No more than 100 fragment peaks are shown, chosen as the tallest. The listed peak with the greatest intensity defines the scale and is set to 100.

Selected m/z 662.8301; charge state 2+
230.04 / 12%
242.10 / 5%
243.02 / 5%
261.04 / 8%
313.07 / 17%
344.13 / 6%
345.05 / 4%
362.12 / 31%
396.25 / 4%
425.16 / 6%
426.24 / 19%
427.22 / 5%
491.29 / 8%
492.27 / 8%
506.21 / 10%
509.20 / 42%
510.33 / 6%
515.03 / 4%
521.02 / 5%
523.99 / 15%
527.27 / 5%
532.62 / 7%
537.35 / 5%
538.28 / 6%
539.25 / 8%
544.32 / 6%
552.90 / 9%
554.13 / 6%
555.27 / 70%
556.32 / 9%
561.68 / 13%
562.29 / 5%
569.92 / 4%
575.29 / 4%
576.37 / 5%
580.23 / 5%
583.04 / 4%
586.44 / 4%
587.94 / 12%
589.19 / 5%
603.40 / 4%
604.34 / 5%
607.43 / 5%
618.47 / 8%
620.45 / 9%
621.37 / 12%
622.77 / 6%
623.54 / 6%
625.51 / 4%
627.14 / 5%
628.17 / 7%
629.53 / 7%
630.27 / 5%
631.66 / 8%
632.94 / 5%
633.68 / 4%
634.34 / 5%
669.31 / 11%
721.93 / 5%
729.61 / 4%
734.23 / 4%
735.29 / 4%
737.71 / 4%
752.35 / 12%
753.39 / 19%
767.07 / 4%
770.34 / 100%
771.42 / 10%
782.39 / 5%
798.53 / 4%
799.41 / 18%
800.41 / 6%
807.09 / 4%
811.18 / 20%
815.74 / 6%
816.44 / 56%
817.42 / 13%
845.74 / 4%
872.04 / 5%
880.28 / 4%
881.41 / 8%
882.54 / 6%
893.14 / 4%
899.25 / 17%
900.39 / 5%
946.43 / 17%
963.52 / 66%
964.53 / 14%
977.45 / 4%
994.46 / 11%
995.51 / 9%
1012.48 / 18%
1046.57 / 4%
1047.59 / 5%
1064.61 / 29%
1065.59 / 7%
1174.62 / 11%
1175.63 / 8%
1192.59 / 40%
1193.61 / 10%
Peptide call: ALQLENFFTQN
Est. probability: 99%
Precursor mass error: -0.2 ppm
Matched intensity: 66%
Backbone bonds with an ion: 8 of 10
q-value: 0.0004
Stretches of unproven order: A1-Q3
Labelled peaks:
y2 261.04
y3 362.12
y4 509.20
y6 770.34
y7 899.25
y8 1012.48
b3 313.07
b4 426.24
b5 555.27
b6 669.31
b7 816.44
b8 963.52
b9 1064.61
b10 1192.59
y3-H2O 344.13
y4-H2O 491.29
y6-H2O 752.35
y6-NH3 753.39
y7-H2O 881.41
y8-H2O 994.46
b5-H2O 537.35
b5-NH3 538.28
b7-NH3 799.41
b8-NH3 946.43
b9-H2O 1046.57
b10-H2O 1174.62
a5 527.27
b4 iso1 427.22
y4 iso1 510.33
b5 iso1 556.32
y6 iso1 771.42
b7-NH3 iso1 800.41
b7 iso1 817.42
y7 iso1 900.39
b8 iso1 964.53
y8-H2O iso1 995.51
b9 iso1 1065.59
b10 iso1 1193.61

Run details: Species listed for the study: Mesomycoplasma hyopneumoniae 232 and Mycoplasma feriruminatoris. Washed cell pellets lysed in urea or SDS (FASP) buffer, reduced, alkylated, digested with Lys-C then trypsin, C18 desalted; nanoLC C18 120 min gradient on LTQ-Orbitrap Velos Pro, positive DDA top-20 CID. Sample details: strain: 232; material: cells; medium: Hayflick medium without glucose with 0.5% sodium pyruvate; time: 48 h growth. The digest was prepared with trypsin. These are CID spectra acquired on LTQ Orbitrap Velos. Fragments were measured at unit resolution, so match them within 0.5 m/z.